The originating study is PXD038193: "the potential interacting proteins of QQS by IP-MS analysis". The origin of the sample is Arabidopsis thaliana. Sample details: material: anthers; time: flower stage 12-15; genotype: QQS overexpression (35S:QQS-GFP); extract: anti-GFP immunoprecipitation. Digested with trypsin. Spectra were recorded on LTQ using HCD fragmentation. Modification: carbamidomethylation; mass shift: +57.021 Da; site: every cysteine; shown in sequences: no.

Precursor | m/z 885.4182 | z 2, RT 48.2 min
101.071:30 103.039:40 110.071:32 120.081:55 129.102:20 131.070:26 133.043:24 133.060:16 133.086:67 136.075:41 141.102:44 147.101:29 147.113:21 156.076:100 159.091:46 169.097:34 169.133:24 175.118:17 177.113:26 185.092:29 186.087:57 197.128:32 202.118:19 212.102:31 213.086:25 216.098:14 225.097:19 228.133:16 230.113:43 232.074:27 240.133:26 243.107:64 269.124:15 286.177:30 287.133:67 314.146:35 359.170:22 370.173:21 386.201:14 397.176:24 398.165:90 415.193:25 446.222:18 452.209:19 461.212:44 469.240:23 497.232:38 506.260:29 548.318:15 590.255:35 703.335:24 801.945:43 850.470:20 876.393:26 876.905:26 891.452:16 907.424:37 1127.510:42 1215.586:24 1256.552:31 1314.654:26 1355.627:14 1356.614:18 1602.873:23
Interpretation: QTGQVEGYGFIEFASH - probable
Modified residues: none | Elemental formula: C80H112N20O26 | Precursor mass error: +9.1 ppm | Bonds covered: 12 of 15 | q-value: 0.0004 | Measured neutral mass: 1768.822 Da | Order not fixed by the main ion series: Q1-T2, G7-Y8, G9-F10
Labelled peaks:
156.076  y1
398.165  b4-NH3
287.133  b3
243.107  y2
186.087  int GQ
120.081  imm. F
461.212  y4
230.113  b2
1127.510  y10
136.075  imm. Y
497.232  b5-NH3
907.424  y8
590.255  y5
314.146  y3
110.071  imm. H
1256.552  y11
212.102  b2-H2O
101.071  a1
876.393  parent-H2O^2
213.086  b2-NH3
415.193  b4
397.176  b4-H2O
703.335  y6
225.097  y2-H2O
202.118  a2
228.133  int QV
269.124  b3-H2O
386.201  int TGQV
1355.627  y12